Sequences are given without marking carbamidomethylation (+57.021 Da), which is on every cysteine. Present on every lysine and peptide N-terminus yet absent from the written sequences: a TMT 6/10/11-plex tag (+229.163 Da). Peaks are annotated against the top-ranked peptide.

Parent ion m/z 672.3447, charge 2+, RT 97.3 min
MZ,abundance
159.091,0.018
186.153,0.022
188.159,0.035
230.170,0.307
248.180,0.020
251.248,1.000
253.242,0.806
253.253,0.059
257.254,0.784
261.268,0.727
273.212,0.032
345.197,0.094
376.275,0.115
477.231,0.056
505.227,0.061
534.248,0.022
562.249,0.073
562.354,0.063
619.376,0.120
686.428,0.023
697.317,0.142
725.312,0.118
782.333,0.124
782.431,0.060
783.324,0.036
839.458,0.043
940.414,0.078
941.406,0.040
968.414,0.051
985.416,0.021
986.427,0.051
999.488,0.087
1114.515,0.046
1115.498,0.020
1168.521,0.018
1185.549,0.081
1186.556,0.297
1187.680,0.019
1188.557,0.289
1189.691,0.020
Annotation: 376.275 is y1 +K | 562.354 is y2 +W | 619.376 is y3 +G | 839.458 is y5 +GY | 999.488 is y6 +C | 345.197 is b1 +D | 505.227 is b2 +C | 562.249 is b3 +G | 725.312 is b4 +Y | 782.333 is b5 +G | 968.414 is b6 +W | 477.231 is a2 | 534.248 is a3 | 697.317 is a4 | 940.414 is a6 | 159.091 is immonium W | 230.170 is cleaved tag
Assignment: DCGYGWK (very strong)
PTMs: only the fixed ones | Explained intensity: 26% | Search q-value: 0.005 | Precursor neutral mass: 1342.675 Da | Cleavage: one end was not made by the enzyme | Order taken from the database: none

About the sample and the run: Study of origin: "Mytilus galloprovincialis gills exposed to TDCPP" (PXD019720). The sample was prepared from Mytilus galloprovincialis. Recorded for this sample: run type: fraction series; material: gills; mixed conditions: control, solvent control (acetone) and TDCPP 10 µg/L at 7 and 28 days; extract: high pH reversed-phase peptide fraction; fraction: fraction 5. The digestion used trypsin. Measurements were performed with LTQ Orbitrap Elite as the instrument.